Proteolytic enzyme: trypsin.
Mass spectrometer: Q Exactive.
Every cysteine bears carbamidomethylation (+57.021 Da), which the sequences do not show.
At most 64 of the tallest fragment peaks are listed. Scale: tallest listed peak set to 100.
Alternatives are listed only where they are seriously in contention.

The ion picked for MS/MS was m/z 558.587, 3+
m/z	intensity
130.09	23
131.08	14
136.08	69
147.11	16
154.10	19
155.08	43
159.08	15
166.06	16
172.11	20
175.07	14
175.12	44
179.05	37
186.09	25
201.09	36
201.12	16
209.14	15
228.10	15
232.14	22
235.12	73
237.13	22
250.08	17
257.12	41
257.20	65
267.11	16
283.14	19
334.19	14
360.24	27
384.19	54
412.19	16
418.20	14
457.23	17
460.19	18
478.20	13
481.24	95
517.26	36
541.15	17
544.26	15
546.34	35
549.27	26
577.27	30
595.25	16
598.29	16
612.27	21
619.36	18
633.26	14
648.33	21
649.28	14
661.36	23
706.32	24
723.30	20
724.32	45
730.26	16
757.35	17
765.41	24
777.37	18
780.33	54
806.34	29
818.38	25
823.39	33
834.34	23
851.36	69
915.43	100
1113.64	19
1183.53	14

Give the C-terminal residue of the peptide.
E, glutamate.

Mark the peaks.
  384.19 y3
  481.24 y4
  724.32 y6
  823.39 y7
  201.09 b2
  595.25 b5
  723.30 b6
  780.33 b7
  851.36 b8
  577.27 y5-H2O
  706.32 y6-H2O
  834.34 b8-NH3
  257.12 internal-QGA
  334.19 internal-PHV
  478.20 internal-ENPH

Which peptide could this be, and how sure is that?
- AEEHQQGAVENPHVE - almost certain

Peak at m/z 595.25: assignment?
At m/z 595.25: b5, corresponding to the first 5 residues (AEEHQ), charge 1+.